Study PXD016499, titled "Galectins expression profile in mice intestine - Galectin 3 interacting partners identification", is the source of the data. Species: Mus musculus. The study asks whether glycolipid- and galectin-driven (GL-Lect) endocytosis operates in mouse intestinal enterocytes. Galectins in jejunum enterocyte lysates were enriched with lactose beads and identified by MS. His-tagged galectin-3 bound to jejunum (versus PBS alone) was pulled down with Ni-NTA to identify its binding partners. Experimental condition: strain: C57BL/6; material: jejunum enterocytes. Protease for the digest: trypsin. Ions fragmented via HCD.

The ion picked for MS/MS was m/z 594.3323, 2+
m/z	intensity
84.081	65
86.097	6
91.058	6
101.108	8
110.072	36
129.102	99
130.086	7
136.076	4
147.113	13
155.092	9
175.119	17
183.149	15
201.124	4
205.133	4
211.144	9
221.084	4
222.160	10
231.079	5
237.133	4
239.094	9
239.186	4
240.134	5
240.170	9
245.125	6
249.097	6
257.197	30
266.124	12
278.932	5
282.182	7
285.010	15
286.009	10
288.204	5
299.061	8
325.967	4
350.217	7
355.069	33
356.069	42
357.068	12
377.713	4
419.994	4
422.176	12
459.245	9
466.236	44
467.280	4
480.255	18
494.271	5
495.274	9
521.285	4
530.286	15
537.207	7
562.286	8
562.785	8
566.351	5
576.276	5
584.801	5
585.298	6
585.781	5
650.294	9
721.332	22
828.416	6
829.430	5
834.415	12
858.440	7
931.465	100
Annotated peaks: 175.119 y_1 | 422.176 y_3 | 537.207 y_4 | 650.294 y_5 | 721.332 y_6 | 834.415 y_7 | 931.465 y_8 | 466.236 y_8^2 | 530.286 y_9^2 | 257.197 b_2 | 245.125 y_2-NH3 | 521.285 y_9-H2O^2 | 239.186 b_2-H2O | 240.170 b_2-NH3 | 101.108 a_1 | 282.182 int(PLA) | 84.081 Imm-K-NH3 | 86.097 Imm-L/I
Top hit: KKPLALDC(+57.02)SR
Match confidence: near certain, 99%
Could also be: none
Modifications: carbamidomethylation on C8
Molecular formula: C50H90N16O15S
Mass error: +0.7 ppm
Bonds covered: 8 of 9
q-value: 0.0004
From protein: Unconventional myosin-VIIb (Myo7b, Q99MZ6)
Observed mass: 1186.650 Da
Residues the ladder does not order: C8-S9